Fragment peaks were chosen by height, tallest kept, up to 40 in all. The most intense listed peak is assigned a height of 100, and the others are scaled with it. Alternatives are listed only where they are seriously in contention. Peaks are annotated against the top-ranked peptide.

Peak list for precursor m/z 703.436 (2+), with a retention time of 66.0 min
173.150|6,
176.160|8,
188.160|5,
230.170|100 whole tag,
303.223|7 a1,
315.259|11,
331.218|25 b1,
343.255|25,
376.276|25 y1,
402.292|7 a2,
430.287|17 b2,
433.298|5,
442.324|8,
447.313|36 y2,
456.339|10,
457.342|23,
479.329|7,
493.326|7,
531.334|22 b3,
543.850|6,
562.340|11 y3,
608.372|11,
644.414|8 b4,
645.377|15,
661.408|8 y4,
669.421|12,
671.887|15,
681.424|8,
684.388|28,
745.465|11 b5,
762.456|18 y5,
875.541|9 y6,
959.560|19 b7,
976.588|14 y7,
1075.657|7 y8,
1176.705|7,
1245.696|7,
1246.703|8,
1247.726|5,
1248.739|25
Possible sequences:
* (tmt)-TVTITVDAK(tmt) (firm)
Mods: a TMT 6/10/11-plex tag on the N-terminus and a TMT 6/10/11-plex tag on K9
Elemental formula: C57[13C]8H114N12[15N]2O19
Intensity explained: 57%
Cleavages seen: 8 of 8
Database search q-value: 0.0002
Protein match: Gamma-glutamyl phosphate reductase (proA, Q31KX4)
Taxon: Synechococcus elongatus
Observed mass: 1404.857 Da
Residues the ladder does not order: none

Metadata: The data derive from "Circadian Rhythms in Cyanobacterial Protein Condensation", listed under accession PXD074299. Species: Synechococcus elongatus PCC 7942 = FACHB-805. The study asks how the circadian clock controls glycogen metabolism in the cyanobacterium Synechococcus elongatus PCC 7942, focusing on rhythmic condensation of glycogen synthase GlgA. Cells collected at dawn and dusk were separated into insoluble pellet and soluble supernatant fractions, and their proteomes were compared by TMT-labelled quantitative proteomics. Sample details: strain: PCC 7942; time: dusk; extract: insoluble pellet fraction. Proteins were digested with trypsin. Spectra were recorded on Orbitrap Fusion Lumos using HCD fragmentation.